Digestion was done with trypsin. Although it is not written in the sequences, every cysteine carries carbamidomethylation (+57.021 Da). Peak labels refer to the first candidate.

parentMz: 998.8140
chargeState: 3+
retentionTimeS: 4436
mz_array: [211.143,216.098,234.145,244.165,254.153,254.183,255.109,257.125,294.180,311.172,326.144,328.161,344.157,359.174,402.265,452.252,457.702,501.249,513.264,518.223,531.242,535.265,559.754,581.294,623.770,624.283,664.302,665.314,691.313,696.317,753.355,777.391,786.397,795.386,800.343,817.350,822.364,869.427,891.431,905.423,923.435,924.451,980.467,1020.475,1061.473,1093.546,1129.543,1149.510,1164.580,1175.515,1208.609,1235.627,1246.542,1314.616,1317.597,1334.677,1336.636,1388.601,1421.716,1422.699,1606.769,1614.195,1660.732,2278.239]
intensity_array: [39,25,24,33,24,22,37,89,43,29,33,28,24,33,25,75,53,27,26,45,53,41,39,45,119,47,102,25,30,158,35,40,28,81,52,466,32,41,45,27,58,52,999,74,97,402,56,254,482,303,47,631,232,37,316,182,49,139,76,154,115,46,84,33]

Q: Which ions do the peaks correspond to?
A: 980.467 (y9), 1235.627 (y12), 1164.580 (y11), 817.350 (b9), 1093.546 (y10), 1317.597 (b15), 1175.515 (b13), 1246.542 (b14), 1334.677 (y13), 696.317 (y6), 1388.601 (b16), 1061.473 (b11), 257.125 (int(AGQ)), 1660.732 (b19), 795.386 (y7), 1421.716 (y14), 452.252 (y4), 923.435 (y8), 518.223 (b5), 581.294 (y5), 294.180 (y2), 777.391 (y7-H2O), 753.355 (b9-CH4SO), 326.144 (int(GGNP)), 328.161 (int(AAGQ)), 905.423 (y8-H2O), 216.098 (int(QS)), 344.157 (int(AGQS))

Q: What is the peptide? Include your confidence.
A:
  M[Oxidation]PTTAAGGNPFGGAAAGQSVAALGQVDESAFK (98%)

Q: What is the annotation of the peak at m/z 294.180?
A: m/z 294.180 is y2: the last 2 residues (FK), charge 1+.

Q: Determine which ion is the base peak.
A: The peak at m/z 980.467 comes from y9, that is, the last 9 residues (GQVDESAFK), charge 1+.

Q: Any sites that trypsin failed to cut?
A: There are none.

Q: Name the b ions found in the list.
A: b5, b9, b11, b13, b14, b15, b16 and b19.